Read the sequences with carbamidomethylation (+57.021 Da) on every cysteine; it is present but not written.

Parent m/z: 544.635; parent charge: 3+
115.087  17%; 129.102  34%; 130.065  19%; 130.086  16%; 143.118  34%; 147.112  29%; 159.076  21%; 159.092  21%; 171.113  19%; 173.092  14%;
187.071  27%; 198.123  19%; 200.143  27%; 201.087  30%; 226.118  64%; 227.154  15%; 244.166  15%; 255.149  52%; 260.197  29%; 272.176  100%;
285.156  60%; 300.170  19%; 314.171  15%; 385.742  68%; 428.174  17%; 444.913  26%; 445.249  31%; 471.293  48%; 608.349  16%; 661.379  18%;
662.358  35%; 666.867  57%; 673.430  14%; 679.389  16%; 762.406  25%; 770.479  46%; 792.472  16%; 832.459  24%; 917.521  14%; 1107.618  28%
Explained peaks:
147.112 y1
260.197 y2
471.293 y4
608.349 y5
679.389 y6
792.472 y7
1107.618 y10
666.867 y12^2+
444.913 y12^3+
300.170 b2
129.102 y1-H2O
130.086 y1-NH3
662.358 y6-NH3
272.176 a2
428.174 PQSD internal
159.092 immonium W
445.249 y12^3+ 13C
Proposed peptide: WLPQSDILAHPNIK
Match confidence: 99%
PTMs: none
Theoretical neutral mass: 1630.8831 Da
Explained intensity: 45%
Bonds covered: 8 of 13
Source protein: UDP-glucuronosyltransferase (PSYICH_LOCUS963, A0A9P0G785)
Position in protein: 353-366
Taxon: Psylliodes chrysocephalus
Measured neutral mass: 1630.883 Da

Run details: Derived from Psylliodes chrysocephalus. Sample conditions: material: whole body, adult females (pool of 4). Protein digestion was performed with trypsin. Fragmentation by HCD; spectra measured on Q Exactive.